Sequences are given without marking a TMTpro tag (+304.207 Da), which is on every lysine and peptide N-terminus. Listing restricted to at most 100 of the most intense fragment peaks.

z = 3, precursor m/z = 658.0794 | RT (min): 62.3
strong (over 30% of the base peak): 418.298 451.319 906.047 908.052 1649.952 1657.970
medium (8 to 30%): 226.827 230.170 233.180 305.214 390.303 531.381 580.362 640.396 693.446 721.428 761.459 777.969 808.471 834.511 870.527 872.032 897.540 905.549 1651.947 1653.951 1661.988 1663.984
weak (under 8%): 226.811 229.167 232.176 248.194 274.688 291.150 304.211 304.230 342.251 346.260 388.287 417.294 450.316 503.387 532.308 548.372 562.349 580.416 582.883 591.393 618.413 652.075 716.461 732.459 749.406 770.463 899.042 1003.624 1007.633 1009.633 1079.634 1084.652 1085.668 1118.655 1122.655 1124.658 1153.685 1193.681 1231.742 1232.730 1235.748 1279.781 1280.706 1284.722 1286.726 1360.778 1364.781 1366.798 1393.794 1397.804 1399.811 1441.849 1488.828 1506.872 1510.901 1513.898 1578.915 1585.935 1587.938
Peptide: ILSNKDLEK (very strong, 99%)
Mods: only the fixed ones; Molecular formula: C70[13C]21H157N15[15N]6O25; Share of listed intensity explained: 33%; Bond coverage: 8 of 8; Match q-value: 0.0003; Protein match: Beta-ketoacyl-[acyl-carrier-protein] synthase III (fabH, A0A150WE27); Taxon: Bdellovibrio bacteriovorus; Precursor neutral mass: 1971.216 Da; Order taken from the database: none
Peak assignments:
418.298: b1
451.319: y1
640.396: b6++
777.969: y8++
693.446: y3
305.214: whole tag
531.381: b2
390.303: a1
761.459: b8++
580.362: y2
721.428: y7++
808.471: y4
618.413: b3
652.075: precursor-H2O+++
732.459: b4
582.883: b5++
1279.781: b6
1441.849: y7
562.349: y2-H2O
749.406: internal-SNKD
503.387: a2

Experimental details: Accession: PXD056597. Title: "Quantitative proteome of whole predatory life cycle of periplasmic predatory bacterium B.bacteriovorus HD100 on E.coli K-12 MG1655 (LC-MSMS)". The specimen is from Bdellovibrio bacteriovorus HD100. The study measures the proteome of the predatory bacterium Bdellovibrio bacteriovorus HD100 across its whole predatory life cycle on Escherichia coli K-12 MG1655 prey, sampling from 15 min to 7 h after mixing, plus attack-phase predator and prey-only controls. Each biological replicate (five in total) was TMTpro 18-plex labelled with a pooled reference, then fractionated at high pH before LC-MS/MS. Conditions of this sample: strain: HD100 and K-12 MG1655; material: cell pellet; genotype: wild type; medium: Ca/HEPES buffer. Proteins were cut into peptides with trypsin. Analysis was carried out on Orbitrap Fusion Lumos.